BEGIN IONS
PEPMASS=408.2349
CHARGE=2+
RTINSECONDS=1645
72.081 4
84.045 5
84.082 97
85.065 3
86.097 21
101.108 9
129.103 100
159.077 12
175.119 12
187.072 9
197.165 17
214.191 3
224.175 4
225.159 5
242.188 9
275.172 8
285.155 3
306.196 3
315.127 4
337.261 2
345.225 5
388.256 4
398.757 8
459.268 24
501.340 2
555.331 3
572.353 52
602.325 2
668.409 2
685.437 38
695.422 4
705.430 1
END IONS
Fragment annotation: 129.103 is y1-H2O, 84.082 is immonium K-NH3, 86.097 is immonium L/I, 159.077 is a2, 101.108 is immonium K, 187.072 is b2, 275.172 is y2, 84.045 is immonium Q-NH3, 315.127 is b3, 388.256 is y3, 501.340 is y4
Candidates, best first:
1. DAQILQK	probable
PTMs: none
Monoisotopic mass: 814.4549 Da
Error: +0.5 ppm
Matched intensity: 57%
Bonds covered: 4 of 6
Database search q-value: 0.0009
Source protein: EMP1 protein (A0A5P1A2K5)
Residues: 939-945
Organism: Plasmodium falciparum
Observed mass: 814.455 Da
Order not fixed by the main ion series: D1-A2, Q6-K7

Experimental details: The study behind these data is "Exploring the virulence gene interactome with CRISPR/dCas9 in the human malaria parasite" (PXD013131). Taxon: Plasmodium falciparum 3D7. Sample conditions: strain: 3D7. The peptides result from digestion with trypsin. Instrument = Q Exactive HF-X; fragmentation = HCD.